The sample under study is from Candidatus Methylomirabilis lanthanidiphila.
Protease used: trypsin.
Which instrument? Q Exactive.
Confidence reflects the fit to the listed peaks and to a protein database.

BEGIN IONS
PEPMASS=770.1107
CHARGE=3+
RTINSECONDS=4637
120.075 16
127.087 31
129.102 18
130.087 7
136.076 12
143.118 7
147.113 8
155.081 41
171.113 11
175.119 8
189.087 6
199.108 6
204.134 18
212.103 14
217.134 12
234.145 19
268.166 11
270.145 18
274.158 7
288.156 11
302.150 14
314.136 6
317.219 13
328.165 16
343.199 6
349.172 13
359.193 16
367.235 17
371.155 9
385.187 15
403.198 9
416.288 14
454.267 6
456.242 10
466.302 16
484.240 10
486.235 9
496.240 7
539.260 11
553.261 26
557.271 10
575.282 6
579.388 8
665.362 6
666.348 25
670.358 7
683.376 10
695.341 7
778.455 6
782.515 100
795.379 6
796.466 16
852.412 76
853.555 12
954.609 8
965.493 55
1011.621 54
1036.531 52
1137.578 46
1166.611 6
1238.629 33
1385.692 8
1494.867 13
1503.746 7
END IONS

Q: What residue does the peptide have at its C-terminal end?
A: The residue is lysine (K).

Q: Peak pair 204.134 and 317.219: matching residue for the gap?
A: Here the gap is 113.085, a match for leucine or isoleucine (L/I) with its residue mass of 113.084.

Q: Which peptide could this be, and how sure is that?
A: TSVALGTALPTDGIGTAPGLVVIGK [99%]

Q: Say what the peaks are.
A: y1-H2O at 129.10, y1-NH3 at 130.09, y1 at 147.11, b2 at 189.09, y2 at 204.13, internal PGL at 268.17, b3-H2O at 270.15, b3 at 288.16, internal PTD at 314.14, y3 at 317.22, internal ALGT at 343.20, b4 at 359.19, internal PGLV at 367.24, internal PTDG at 371.16, y4 at 416.29, b5-H2O at 454.27, internal PGLVV at 466.30, internal PTDGI at 484.24, internal PGLVVI at 579.39, b8-H2O at 683.38, y8 at 782.52, y9 at 853.56, y10 at 954.61, y11 at 1011.62, b13-H2O at 1166.61, y16 at 1494.87

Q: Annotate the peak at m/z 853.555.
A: m/z 853.555 is assigned as y9, that is, the last 9 residues (APGLVVIGK), charge 1+.

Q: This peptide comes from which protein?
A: IPTL-CTERM protein sorting domain-containing protein (MELA_00855, A0A564ZIL9), residues 181 to 205.

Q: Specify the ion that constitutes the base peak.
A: m/z: 782.515 | Ion: y8 | Description: the last 8 residues (PGLVVIGK), charge 1+

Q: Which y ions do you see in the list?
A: y1, y2, y3, y4, y8, y9, y10, y11 and y16.